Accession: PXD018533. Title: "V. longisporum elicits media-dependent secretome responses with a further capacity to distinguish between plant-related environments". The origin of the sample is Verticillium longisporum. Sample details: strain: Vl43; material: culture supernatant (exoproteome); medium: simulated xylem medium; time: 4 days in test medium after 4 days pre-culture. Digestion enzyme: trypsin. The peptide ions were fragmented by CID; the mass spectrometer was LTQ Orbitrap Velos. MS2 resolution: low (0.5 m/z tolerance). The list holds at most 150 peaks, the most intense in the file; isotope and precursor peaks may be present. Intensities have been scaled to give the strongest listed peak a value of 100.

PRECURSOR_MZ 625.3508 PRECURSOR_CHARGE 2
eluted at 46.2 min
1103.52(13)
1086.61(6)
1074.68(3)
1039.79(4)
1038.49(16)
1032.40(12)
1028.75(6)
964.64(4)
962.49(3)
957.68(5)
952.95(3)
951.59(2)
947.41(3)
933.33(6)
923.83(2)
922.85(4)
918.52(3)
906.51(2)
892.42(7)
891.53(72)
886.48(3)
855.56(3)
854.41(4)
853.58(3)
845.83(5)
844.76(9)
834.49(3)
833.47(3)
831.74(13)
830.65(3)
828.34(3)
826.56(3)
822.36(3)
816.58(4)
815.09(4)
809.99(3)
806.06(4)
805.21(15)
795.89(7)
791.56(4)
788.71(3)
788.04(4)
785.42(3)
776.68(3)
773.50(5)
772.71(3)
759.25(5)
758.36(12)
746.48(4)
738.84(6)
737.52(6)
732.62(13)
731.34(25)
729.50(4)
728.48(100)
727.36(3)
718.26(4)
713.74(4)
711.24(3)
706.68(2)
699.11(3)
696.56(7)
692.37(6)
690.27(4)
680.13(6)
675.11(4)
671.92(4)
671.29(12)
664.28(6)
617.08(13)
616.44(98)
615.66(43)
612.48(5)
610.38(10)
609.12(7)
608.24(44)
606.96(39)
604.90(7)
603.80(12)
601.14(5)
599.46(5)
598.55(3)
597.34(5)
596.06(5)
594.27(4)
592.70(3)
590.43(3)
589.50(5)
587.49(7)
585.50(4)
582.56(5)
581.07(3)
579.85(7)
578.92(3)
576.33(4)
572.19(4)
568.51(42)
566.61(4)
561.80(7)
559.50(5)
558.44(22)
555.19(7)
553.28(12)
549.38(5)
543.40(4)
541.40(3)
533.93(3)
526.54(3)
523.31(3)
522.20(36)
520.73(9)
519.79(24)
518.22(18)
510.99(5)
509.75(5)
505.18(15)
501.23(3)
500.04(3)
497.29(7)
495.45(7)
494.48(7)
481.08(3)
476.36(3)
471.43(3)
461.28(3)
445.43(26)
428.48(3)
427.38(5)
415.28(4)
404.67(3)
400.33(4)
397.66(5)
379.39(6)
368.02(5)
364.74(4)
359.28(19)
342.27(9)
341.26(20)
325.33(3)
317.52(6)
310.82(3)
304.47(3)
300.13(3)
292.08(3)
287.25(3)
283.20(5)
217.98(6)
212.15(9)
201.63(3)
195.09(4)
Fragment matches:
y7: 728.48
parent-H2O++: 616.44
y8: 891.53
y10++: 568.51
b4: 522.20
y4: 445.43
y9++: 519.79
y5: 558.44
b3-H2O: 341.26
b3: 359.28
y9: 1038.49
b7: 805.21
b4-NH3: 505.18
b10: 1103.52
y6: 671.29
b9: 1032.40
b2: 212.15
y8 M+1: 892.42
b6: 692.37
y5 M+1: 559.50
y7 M+1: 729.50
b7 M+1: 806.06
b2-NH3: 195.09
b4 M+1: 523.31
Best match: NPFYGIIQVAK
Chance of being right: 0.99
Modifications: none; Theoretical neutral mass: 1248.6867 Da; Cleavages seen: 9 of 10; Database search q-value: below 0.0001; Precursor neutral mass: 1248.687 Da; Order not shown by the fragments: Q8-V9